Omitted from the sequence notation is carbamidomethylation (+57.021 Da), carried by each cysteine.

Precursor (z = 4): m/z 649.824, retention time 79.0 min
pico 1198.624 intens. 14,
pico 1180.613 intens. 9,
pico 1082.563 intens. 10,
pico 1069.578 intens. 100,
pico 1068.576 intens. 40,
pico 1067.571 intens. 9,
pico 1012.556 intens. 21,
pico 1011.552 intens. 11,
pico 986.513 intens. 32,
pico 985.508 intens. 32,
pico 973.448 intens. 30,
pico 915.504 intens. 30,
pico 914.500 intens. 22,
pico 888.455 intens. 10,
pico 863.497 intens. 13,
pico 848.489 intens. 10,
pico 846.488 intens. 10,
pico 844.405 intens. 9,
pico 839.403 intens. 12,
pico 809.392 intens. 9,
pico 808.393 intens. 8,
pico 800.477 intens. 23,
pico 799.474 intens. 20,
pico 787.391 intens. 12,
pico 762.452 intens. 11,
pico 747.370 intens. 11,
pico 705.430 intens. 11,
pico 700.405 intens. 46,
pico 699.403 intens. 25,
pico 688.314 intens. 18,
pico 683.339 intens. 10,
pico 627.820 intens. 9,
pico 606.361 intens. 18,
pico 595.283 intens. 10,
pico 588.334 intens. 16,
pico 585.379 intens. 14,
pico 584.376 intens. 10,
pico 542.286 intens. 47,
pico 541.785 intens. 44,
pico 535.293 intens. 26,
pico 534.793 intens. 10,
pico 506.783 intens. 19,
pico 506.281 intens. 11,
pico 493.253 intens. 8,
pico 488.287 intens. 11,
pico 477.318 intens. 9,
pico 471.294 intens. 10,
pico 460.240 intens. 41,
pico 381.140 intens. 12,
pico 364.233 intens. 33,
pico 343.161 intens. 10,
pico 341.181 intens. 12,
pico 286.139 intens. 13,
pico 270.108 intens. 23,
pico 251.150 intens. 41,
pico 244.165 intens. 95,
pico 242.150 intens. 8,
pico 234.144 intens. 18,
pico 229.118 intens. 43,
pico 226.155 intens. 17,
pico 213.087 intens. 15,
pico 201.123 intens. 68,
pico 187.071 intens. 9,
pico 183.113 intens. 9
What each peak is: 234.14 -> y2 +SK; 460.24 -> y4 +PE; 588.33 -> y5 +K; 848.49 -> y7 +FI; 627.82 -> y11++; 688.31 -> b6; 844.41 -> b8 +VG; 973.45 -> b9 +E; 683.34 -> y12-NH3++; 747.37 -> y13-NH3++
Potential peptides:
1. KVSDEEVGEIQQSGDFFIKPESK (probable, 90%)
Modifications: none
Formula: C114H178N28O41
Calculated mass: 2595.2704 Da
Intensity explained: 13%
Cleavages seen: 8 of 22
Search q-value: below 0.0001
Protein match: H/ACA ribonucleoprotein complex subunit DKC1 (dkc1, A0A8C4E0R6)
Location: 17-39
Organism: Dicentrarchus labrax
Precursor neutral mass: 2595.267 Da
Residues whose order the peaks leave open: K1-E6, V7-G8, I10-Q12, S13-F16, F17-I18, P20-E21, S22-K23
Likely also present: LHIIEVGTPPTGNQPFPK (3+), giving 244.17 -> y2; 251.15 -> b2; 364.23 -> b3; 477.32 -> b4; 488.29 -> y4; 606.36 -> b5; 705.43 -> b6; 762.45 -> b7; 863.50 -> b8; 888.46 -> y8; 985.51 -> y9; 1082.56 -> y10

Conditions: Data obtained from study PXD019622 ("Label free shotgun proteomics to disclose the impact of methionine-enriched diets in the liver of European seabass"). This sample is of Dicentrarchus labrax origin. Conditions of this sample: material: liver; time: 85 days of feeding. Proteins were subjected to digestion with trypsin. Data were collected on Q Exactive.